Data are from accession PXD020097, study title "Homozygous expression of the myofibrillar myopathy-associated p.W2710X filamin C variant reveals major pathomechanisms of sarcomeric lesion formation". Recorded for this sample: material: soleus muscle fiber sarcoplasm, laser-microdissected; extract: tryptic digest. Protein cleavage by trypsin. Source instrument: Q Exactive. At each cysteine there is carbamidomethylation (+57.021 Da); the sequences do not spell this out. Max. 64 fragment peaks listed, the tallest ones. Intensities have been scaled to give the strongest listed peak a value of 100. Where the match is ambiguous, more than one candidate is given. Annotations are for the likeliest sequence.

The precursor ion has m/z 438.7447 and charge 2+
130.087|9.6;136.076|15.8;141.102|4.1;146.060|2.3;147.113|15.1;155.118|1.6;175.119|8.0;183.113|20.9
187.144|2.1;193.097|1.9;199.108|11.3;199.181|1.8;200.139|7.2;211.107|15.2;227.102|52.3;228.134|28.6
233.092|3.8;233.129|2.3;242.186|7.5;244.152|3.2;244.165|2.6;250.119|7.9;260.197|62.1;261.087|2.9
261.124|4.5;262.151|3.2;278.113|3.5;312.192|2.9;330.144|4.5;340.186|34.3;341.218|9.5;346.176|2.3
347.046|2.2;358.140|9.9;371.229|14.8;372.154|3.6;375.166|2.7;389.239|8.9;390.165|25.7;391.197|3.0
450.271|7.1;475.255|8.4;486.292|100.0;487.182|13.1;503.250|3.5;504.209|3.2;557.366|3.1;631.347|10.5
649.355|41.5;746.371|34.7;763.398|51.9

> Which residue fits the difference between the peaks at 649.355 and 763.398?
Observed difference: 114.043. Matching residue: asparagine (N). Residue mass: 114.043.

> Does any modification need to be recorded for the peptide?
No, nothing to report.

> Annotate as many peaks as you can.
{"486.292": "y4", "260.197": "y2", "227.102": "internal PE", "763.398": "y6", "649.355": "y5", "746.371": "y6-NH3", "340.186": "internal PEI", "228.134": "b2", "390.165": "internal YPE", "136.076": "immonium Y", "211.107": "b2-NH3", "147.113": "y1", "371.229": "y3-H2O", "199.108": "internal PE-CO", "631.347": "y5-H2O", "130.087": "y1-NH3", "389.239": "y3", "250.119": "internal NY-CO", "242.186": "y2-H2O", "200.139": "a2", "261.124": "internal YP", "372.154": "internal YPE-H2O", "503.250": "internal YPEI", "278.113": "internal NY", "504.209": "internal NYPE", "391.197": "b3", "375.166": "internal NYP", "233.129": "internal YP-CO"}

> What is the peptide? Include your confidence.
1. INYPEIK (0.99)

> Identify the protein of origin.
Titin (Ttn, A2ASS6), residues 9569 to 9575.

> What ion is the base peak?
At m/z 486.292 the ion is y4, which denotes the last 4 residues (PEIK), charge 1+.